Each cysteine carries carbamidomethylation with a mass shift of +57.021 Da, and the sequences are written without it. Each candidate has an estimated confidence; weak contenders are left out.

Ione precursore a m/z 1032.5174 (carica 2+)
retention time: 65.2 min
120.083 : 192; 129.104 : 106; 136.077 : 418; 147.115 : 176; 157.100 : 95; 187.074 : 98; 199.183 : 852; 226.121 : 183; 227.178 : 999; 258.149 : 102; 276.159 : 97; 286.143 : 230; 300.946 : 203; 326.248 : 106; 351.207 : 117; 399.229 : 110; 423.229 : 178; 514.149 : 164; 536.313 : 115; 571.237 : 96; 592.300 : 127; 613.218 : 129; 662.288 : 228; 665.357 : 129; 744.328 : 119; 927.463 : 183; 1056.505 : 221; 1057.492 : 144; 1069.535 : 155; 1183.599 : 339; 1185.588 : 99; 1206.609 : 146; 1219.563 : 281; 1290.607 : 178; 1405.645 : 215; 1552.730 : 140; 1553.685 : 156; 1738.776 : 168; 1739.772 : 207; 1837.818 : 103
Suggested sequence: IIVGEFDAYEFDELFEK
Confidence: 90%
Monoisotopic mass: 2062.9775 Da
Error: +20.7 ppm
Cleavages seen: 12 of 16
Species: Carnobacterium maltaromaticum
Measured neutral mass: 2063.020 Da
Order not fixed by the main ion series: G4-F6, F11-D12
Ion assignments: 120.08 (imm. F) | 129.10 (y1-H2O) | 136.08 (imm. Y) | 147.12 (y1) | 157.10 (VG internal) | 187.07 (GE internal) | 199.18 (a2) | 227.18 (b2) | 258.15 (y2-H2O) | 276.16 (y2) | 286.14 (VGE internal) | 326.25 (b3) | 399.23 (IVGE internal) | 423.23 (y3) | 536.31 (y4) | 665.36 (y5) | 927.46 (y7) | 1056.51 (y8) | 1219.56 (y9) | 1290.61 (y10) | 1405.65 (y11) | 1738.78 (y14) | 1739.77 (y14+i)

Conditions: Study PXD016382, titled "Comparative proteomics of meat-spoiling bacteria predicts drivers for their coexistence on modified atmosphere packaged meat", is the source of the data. Conditions of this sample: material: bacterial cells; medium: meat simulation medium; time: exponential growth phase. Enzymatic digestion was performed using trypsin. For these measurements the instrument was Q Exactive HF-X and fragmentation was done by HCD.